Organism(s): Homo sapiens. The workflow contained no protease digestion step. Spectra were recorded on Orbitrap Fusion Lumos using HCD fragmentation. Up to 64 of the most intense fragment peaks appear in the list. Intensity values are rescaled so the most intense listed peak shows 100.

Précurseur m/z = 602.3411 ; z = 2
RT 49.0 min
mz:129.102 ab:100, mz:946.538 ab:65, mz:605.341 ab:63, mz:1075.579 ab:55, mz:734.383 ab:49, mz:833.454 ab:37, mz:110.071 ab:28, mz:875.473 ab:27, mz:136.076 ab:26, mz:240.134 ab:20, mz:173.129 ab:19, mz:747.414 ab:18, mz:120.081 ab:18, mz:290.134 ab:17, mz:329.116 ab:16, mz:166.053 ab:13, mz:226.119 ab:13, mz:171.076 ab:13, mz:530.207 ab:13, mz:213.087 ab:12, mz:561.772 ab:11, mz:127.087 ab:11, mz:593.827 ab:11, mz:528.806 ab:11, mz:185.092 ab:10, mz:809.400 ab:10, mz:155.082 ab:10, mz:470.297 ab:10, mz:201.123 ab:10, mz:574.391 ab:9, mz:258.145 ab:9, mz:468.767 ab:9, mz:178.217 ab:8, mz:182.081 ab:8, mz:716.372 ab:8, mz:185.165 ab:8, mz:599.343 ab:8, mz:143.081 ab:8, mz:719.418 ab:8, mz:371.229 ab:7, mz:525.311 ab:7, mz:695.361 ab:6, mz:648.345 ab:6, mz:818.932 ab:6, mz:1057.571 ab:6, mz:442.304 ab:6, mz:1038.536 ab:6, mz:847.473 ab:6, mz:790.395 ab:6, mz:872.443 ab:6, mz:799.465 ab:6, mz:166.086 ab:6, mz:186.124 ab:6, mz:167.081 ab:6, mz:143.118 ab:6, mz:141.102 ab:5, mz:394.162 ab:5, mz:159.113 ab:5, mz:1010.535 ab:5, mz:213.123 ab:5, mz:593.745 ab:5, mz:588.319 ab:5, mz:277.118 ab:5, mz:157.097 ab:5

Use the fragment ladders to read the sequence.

The precursor at m/z 602.3411, charge 2+, has a neutral mass of 1202.668 Da.

y ladder from the C-terminus, baseline water + proton = 19.018:
y1 166.086: +147.068 = F
y? 605.341: +439.255 = an unassigned stretch
y? 734.383: +129.042 = E
y? 833.454: +99.071 = V
y? 946.538: +113.084 = L/I
y? 1075.579: +129.041 = E
Taking the last y ion from MH+ leaves 128.10 = K

b ions in order from the N-terminus, measured from a proton (1.007):
b2 258.145: +257.138 = a gap consistent with E + K, or R + T
b3 371.229: +113.084 = L/I
b4 470.297: +99.068 = V
b5 599.343: +129.046 = E

Putting the steps together: KELVE<gap 439.255>F. This is not a full sequence. L = Leu or Ile.

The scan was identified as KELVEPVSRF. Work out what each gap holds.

PVSR weighs 439.254, for the gap of 439.255.
Its calculated mass is 1202.666 Da, and the precursor gives 1202.668.

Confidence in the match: near certain, 99%
Annotated peaks:
| m/z | ion |
|---|---|
| 120.081 | imm. F |
| 166.086 | y1 |
| 240.134 | b2-H2O |
| 258.145 | b2 |
| 371.229 | b3 |
| 442.304 | a4 |
| 470.297 | b4 |
| 588.319 | y5-NH3 |
| 593.827 | prec-NH3++ |
| 599.343 | b5 |
| 605.341 | y5 |
| 716.372 | y6-H2O |
| 734.383 | y6 |
| 833.454 | y7 |
| 946.538 | y8 |
| 1057.571 | y9-H2O |
| 1075.579 | y9 |